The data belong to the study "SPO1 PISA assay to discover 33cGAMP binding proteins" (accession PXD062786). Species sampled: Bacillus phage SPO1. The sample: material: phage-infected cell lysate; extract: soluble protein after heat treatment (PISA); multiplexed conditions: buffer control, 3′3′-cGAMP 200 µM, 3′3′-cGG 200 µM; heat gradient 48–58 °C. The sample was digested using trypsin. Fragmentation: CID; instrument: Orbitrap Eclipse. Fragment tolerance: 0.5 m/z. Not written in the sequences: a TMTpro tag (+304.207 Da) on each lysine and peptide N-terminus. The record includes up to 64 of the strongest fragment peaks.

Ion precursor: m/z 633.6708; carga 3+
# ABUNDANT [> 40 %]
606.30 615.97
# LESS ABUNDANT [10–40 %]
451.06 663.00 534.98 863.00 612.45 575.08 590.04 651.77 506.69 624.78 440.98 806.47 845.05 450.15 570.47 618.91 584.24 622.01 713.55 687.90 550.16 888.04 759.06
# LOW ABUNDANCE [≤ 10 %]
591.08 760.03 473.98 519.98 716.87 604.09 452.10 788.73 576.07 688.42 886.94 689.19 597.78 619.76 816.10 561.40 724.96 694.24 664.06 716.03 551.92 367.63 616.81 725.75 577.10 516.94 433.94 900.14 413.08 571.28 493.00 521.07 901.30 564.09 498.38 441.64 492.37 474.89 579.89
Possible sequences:
- AQM[Oxidation]TM[Oxidation]IQAITDALR - 90%
Calculated mass: 1897.9926 Da; Cleavages seen: 7 of 13; Neutral mass: 1897.991 Da
Matched peaks:
y(4)	473.98
y(5)	575.08
y(7)	759.06
y(11)²⁺	624.78
b(7)²⁺	570.47
b(8)²⁺	606.30
b(9)²⁺	663.00
b(12)²⁺	806.47
b(13)²⁺	863.00
y(5) M+1	576.07